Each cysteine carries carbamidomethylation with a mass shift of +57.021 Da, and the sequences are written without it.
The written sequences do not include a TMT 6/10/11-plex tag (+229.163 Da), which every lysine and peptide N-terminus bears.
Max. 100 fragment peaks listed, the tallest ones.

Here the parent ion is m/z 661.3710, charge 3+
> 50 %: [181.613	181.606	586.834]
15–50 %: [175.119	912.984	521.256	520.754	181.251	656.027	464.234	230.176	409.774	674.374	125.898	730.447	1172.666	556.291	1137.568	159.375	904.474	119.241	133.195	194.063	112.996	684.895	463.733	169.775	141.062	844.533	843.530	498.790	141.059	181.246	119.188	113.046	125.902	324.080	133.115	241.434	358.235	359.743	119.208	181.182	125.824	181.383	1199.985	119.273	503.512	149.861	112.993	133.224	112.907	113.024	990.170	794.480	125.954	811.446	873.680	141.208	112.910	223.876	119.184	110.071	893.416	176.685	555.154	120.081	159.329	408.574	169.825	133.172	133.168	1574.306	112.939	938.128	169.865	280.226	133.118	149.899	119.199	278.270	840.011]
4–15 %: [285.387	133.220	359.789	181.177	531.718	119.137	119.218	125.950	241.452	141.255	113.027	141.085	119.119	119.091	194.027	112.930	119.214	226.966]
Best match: QNTTHDNVILELTVR (prob. 0.90)
PTMs: only the fixed ones
Elemental formula: C82[13C]4H145N24[15N]O28
Precursor mass error: +5.9 ppm
Intensity explained: 15%
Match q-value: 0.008
Species: Escherichia coli
Precursor neutral mass: 1981.091 Da
Explained peaks: Imm-H at 110.071, y1 at 175.119, b1 at 358.235, b6^2+ at 463.733, b7^2+ at 520.754, b7^2+ iso1 at 521.256, b3-17 at 556.291, b4 at 674.374, y6 at 730.447, y7 at 843.530, y7 iso1 at 844.533, b14^2+ at 904.474

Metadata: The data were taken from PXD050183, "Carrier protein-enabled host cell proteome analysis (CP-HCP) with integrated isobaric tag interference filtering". The biological source of the sample is Escherichia coli. Recorded for this sample: strain: DH5-alpha; material: cell lysate digest; medium: LB broth. Digestion protease: trypsin. Fragmentation by HCD; spectra measured on Orbitrap Fusion.